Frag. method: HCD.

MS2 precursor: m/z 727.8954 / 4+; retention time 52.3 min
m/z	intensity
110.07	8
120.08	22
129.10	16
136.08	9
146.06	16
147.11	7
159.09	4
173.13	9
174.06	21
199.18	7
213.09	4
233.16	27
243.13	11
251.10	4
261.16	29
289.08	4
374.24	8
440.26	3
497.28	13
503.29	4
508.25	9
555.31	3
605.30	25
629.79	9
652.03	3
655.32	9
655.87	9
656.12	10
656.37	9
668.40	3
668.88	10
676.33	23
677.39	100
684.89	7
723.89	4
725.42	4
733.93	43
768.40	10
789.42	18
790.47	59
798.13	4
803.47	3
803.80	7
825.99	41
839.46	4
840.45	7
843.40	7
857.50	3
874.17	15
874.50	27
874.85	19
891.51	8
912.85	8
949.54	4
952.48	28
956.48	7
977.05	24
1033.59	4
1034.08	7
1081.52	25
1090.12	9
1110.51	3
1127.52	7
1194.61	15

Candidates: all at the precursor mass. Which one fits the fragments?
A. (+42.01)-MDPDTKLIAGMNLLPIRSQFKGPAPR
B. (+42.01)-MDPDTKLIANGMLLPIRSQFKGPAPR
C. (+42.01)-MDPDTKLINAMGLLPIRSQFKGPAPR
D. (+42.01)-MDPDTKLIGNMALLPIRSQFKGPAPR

D, which is (+42.01)-MDPDTKLIGNMALLPIRSQFKGPAPR. Matched b and y ion counts: 14 for A, 14 for B, 14 for C and 17 for D.

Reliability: 99%
Fragment annotation: immonium F at 120.08; a1 at 146.06; b1 at 174.06; int DP at 213.09; b2 at 289.08; y4 at 440.26; y5 at 497.28; int PDTKL at 555.31; b11²⁺ at 629.79; y24⁴⁺ at 655.87; y24⁴⁺ iso1 at 656.12; y24⁴⁺ iso2 at 656.37; int PDTKLI at 668.40; y12-NH3²⁺ at 668.88; y12²⁺ at 677.39; y13-NH3²⁺ at 725.42; y13²⁺ at 733.93; y14²⁺ at 790.47; y22³⁺ at 803.47; y15²⁺ at 825.99; b7 at 843.40; y24³⁺ at 874.17; y24³⁺ iso1 at 874.50; y16²⁺ at 891.51; b8 at 956.48; y18²⁺ at 977.05; y19²⁺ at 1033.59; y20²⁺ at 1090.12; b10-NH3 at 1110.51